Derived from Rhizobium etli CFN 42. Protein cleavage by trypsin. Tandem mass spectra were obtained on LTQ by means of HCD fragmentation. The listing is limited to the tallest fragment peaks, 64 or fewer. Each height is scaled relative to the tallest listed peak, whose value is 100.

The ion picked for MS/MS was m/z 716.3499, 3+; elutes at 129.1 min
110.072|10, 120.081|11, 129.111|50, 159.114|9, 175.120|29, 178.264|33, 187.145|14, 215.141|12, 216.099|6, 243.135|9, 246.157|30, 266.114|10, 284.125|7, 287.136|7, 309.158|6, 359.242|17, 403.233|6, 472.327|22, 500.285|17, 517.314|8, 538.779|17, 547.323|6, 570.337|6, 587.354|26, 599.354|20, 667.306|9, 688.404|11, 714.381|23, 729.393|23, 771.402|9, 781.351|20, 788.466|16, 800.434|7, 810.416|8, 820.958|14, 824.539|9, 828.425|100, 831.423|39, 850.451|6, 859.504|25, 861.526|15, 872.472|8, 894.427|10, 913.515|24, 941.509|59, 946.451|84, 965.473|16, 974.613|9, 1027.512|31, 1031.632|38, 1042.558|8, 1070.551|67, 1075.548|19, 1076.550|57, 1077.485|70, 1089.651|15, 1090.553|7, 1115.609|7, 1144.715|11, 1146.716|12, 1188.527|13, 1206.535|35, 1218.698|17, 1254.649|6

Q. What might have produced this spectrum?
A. {"RTEIVDGGLEMDDEDLIAR": "confident, 99%"}

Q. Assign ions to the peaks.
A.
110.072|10 [none], 120.081|11 [none], 129.111|50 [none], 159.114|9 [none], 175.120|29 [y1+], 178.264|33 [none], 187.145|14 [none], 215.141|12 [internal EI-CO], 216.099|6 [none], 243.135|9 [internal EI], 246.157|30 [y2+], 266.114|10 [none], 284.125|7 [none], 287.136|7 [none], 309.158|6 [none], 359.242|17 [y3+], 403.233|6 [none], 472.327|22 [y4+], 500.285|17 [b4+], 517.314|8 [none], 538.779|17 [none], 547.323|6 [none], 570.337|6 [none], 587.354|26 [y5+], 599.354|20 [b5+], 667.306|9 [none], 688.404|11 [none], 714.381|23 [b6+], 729.393|23 [none], 771.402|9 [b7+], 781.351|20 [none], 788.466|16 [none], 800.434|7 [a8+], 810.416|8 [b8-H2O+], 820.958|14 [none], 824.539|9 [none], 828.425|100 [b8+], 831.423|39 [y7+], 850.451|6 [none], 859.504|25 [none], 861.526|15 [none], 872.472|8 [none], 894.427|10 [none], 913.515|24 [a9+], 941.509|59 [b9+], 946.451|84 [y8+], 965.473|16 [none], 974.613|9 [none], 1027.512|31 [none], 1031.632|38 [none], 1042.558|8 [a10+], 1070.551|67 [b10+], 1075.548|19 [none], 1076.550|57 [none], 1077.485|70 [y9+], 1089.651|15 [none], 1090.553|7 [none], 1115.609|7 [none], 1144.715|11 [none], 1146.716|12 [none], 1188.527|13 [y10-H2O+], 1206.535|35 [y10+], 1218.698|17 [none], 1254.649|6 [none]

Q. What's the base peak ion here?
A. The ion b8+ accounts for m/z 828.425: the first 8 residues (RTEIVDGG), charge 1+.

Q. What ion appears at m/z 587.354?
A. mz=587.354; ion=y5+; description=the last 5 residues (DLIAR), charge 1+

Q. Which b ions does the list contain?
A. b4, b5, b6, b7, b8, b9 and b10.

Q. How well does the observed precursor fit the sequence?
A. The computed m/z is 716.3477; the error is therefore +3.1 ppm.